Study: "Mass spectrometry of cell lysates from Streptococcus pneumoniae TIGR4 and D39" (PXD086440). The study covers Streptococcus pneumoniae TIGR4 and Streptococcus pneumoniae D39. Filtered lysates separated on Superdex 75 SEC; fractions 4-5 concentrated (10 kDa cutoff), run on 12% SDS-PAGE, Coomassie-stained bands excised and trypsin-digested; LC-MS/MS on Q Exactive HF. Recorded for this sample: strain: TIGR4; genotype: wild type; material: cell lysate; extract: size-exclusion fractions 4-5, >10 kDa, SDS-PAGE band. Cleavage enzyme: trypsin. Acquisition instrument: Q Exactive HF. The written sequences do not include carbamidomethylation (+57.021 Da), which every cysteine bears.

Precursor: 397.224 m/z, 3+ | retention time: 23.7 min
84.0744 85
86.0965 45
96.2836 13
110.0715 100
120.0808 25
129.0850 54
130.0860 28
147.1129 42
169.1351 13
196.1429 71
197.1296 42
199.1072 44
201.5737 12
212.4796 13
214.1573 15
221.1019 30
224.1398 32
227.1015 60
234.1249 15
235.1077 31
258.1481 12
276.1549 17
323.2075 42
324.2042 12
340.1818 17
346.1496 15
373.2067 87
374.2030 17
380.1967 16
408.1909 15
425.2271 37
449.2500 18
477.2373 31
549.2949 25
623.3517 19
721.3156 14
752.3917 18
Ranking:
1) QIVPEIHPEK [almost certain]
PTMs: none
Elemental formula: C54H88N14O16
Theoretical neutral mass: 1188.6503 Da
Explained intensity: 57%
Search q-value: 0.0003
Taxon: Streptococcus pneumoniae
Peak assignments:
86.10: imm(L/I)
110.07: imm(H)
130.09: y1-NH3
147.11: y1
169.14: int. VP-CO
197.13: int. VP
199.11: int. PE-CO
214.16: a2
224.14: b2-H2O
227.10: int. PE
258.15: y2-H2O
276.15: y2
323.21: b3-H2O
373.21: y3
425.23: y7^2
449.25: b8-NH3^2
623.35: y5
752.39: y6